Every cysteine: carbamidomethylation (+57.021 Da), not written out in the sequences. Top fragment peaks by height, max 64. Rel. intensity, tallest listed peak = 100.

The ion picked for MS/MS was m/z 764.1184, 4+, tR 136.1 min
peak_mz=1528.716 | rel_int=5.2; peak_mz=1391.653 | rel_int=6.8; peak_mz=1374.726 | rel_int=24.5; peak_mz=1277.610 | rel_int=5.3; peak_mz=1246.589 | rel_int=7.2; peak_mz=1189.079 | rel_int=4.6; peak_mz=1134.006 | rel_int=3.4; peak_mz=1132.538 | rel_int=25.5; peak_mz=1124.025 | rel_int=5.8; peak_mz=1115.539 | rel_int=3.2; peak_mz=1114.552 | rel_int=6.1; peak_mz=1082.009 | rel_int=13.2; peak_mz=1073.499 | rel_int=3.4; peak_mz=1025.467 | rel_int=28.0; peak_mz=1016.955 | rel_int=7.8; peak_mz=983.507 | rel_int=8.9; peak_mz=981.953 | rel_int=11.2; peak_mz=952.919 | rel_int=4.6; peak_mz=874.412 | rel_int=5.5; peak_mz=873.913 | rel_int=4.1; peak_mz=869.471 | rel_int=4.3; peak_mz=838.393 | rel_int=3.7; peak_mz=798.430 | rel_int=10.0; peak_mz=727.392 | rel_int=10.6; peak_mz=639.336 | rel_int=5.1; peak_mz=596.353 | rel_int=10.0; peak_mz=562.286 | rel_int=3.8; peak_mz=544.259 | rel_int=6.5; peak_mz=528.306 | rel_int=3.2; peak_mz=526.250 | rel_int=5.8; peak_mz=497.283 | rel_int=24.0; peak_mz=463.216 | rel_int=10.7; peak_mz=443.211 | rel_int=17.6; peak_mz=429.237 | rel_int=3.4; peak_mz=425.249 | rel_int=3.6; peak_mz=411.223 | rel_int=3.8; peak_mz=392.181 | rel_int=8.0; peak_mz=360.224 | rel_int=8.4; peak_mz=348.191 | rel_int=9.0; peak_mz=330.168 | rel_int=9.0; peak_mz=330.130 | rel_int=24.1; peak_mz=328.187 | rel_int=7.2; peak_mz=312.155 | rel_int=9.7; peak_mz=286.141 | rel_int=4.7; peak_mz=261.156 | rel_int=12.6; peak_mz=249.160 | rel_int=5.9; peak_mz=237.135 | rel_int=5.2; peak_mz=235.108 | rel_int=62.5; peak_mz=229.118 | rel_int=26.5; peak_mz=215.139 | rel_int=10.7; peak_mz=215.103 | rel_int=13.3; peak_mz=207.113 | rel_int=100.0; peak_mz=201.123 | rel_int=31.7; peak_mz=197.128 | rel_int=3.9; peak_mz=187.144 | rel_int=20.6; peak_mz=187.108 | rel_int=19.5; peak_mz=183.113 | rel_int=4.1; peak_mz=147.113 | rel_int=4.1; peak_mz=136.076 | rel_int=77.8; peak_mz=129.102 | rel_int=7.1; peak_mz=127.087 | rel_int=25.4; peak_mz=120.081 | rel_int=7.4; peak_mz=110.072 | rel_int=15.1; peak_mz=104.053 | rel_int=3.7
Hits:
  AYLDVDITLSSEAFHNYMNAAMVHVNK 0.99
Chemical formula: C135H205N35O42S2
Calculated mass: 3052.4423 Da
Precursor mass error: +0.7 ppm
Share of listed intensity explained: 88%
Bonds covered: 24 of 26
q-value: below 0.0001
From protein: Reticulon-3 (Rtn3, Q9ES97)
Protein's organism: Mus musculus
Ions assigned: a2 = 207.113 | Y immonium = 136.076 | b2 = 235.108 | int. LS = 201.123 | y18^2 = 1025.467 | int. LD = 229.118 | y20^2 = 1132.538 | int. DVD = 330.130 | y4 = 497.283 | int. IT-CO = 187.144 | int. DV-CO = 187.108 | int. LDVD = 443.211 | H immonium = 110.072 | int. DV = 215.103 | y19^2 = 1082.009 | y2 = 261.156 | y17^2 = 981.953 | int. IT = 215.139 | b4 = 463.216 | y6 = 727.392 | y5 = 596.353 | y7 = 798.430 | int. DIT-H2O = 312.155 | int. DIT = 330.168 | b3 = 348.191 | y9 = 983.507 | y3 = 360.224 | int. YLD = 392.181 | y18-NH3^2 = 1016.955 | F immonium = 120.081 | y22^2 = 1246.589 | int. LDV = 328.187 | y1-H2O = 129.102 | y12 = 1391.653 | y10 = 1114.552 | y20-NH3^2 = 1124.025 | y15^2 isotope = 874.412 | y11 = 1277.610 | int. VH = 237.135 | y13 = 1528.716 | y21^2 = 1189.079 | y8 = 869.471 | y1 = 147.113 | int. LS-H2O = 183.113 | y15^2 = 873.913 | int. IT-H2O = 197.128 | b5 = 562.286 | M immonium = 104.053 | y14^2 = 838.393 | int. VDIT = 429.237 | y19-NH3^2 = 1073.499

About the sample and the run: Species: Mus musculus. Proteolysis: trypsin.